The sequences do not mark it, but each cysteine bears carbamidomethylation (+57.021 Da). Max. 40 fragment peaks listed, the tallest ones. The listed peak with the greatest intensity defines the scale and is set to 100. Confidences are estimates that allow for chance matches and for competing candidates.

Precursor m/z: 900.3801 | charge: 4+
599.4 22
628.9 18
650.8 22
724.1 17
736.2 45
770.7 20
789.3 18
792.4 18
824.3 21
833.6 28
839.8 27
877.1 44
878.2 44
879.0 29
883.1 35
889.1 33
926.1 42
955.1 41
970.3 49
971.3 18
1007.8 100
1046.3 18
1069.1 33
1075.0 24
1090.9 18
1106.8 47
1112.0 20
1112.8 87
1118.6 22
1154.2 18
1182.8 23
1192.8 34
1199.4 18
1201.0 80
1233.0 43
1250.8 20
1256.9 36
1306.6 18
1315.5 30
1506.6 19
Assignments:
736.2  y6
970.3  y8 +FS
599.4  y10^2 +NL
1007.8  y18^2
1201.0  y22^2
1250.8  y23^2 +V
724.1  b6
1315.5  b24^2
1192.8  b22-18^2
971.3  y8 isotope
Peptide candidates:
#1 NMLSYDFDLVGSDQSDPNTNSTNLFSDDTDDR (0.90)
Mods: none
Chemical formula: C148H220N40O63S
Calculated mass: 3597.4962 Da
Error: -1.4 ppm
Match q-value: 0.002
Neutral mass: 3597.491 Da

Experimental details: The sample was prepared from Arabidopsis thaliana. The proteins were cleaved with trypsin. Instrument: LTQ Orbitrap; fragmentation: CID. Low-resolution MS/MS; allow 0.5 m/z on fragment masses.